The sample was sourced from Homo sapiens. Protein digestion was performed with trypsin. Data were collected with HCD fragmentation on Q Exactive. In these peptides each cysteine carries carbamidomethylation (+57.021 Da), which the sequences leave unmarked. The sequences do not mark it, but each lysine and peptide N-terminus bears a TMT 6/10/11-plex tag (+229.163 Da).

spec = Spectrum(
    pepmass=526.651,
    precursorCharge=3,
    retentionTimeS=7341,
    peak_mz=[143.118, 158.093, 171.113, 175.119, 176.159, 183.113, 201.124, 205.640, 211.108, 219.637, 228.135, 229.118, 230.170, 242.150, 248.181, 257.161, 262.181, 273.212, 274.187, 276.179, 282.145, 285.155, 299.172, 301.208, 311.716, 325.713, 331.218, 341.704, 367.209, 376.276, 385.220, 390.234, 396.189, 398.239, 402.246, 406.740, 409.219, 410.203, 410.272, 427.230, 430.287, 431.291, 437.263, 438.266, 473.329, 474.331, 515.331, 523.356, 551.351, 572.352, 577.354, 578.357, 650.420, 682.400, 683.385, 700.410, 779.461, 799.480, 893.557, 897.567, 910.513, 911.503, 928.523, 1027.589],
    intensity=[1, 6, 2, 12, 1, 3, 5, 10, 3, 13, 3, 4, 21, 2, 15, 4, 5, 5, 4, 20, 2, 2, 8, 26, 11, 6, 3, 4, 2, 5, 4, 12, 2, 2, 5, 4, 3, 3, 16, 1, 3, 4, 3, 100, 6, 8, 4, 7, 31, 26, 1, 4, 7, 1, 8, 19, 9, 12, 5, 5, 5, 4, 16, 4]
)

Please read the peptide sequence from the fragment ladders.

The precursor m/z of 526.651 at charge 3+ translates to a neutral mass of 1576.931 Da.

Reading from the C-terminal end, the y series starts at water plus a proton (19.018):
y1 175.119: +156.101 = R
y2 274.187: +99.068 = V
y3 402.246: +128.059 = Q
y4 515.331: +113.085 = L/I
y5 572.352: +57.021 = G
y6 700.410: +128.058 = Q
y7 799.480: +99.070 = V
y8 928.523: +129.043 = E
y9 1027.589: +99.066 = V
From the final y ion to the full peptide (MH+): 550.35 = an open gap

b ions, from the N-terminus, starting at a proton (1.007):
b1 301.208: +300.201 = A with the terminal +229.16
b2 438.266: +137.058 = H
b3 551.351: +113.085 = L/I
b4 650.420: +99.069 = V
b5 779.461: +129.041 = E

AHLVEVQGLQVR is the matched peptide, and its calculated mass is 1576.925 Da. Telling L from I takes more than these masses.

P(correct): 0.99
Fragment assignments:
int(GL-CO): 143.118
y1-NH3: 158.093
int(GL): 171.113
y1: 175.119
int(VE-CO): 201.124
int(VE-H2O): 211.108
b2^2: 219.637
int(VQ): 228.135
int(VE): 229.118
cleaved tag: 230.170
int(LQ): 242.150
y2-NH3: 257.161
a1: 273.212
y2: 274.187
b3^2: 276.179
int(VQG): 285.155
int(QGL): 299.172
b1: 301.208
b4^2: 325.713
y3-NH3: 385.220
b5^2: 390.234
int(VQGL): 398.239
y3: 402.246
a2: 410.272
int(QGLQ): 427.230
b2: 438.266
y4: 515.331
a3: 523.356
b3: 551.351
y5: 572.352
b4: 650.420
y6-NH3: 683.385
y6: 700.410
b5: 779.461
y7: 799.480
y8-H2O: 910.513
y8-NH3: 911.503
y8: 928.523
y9: 1027.589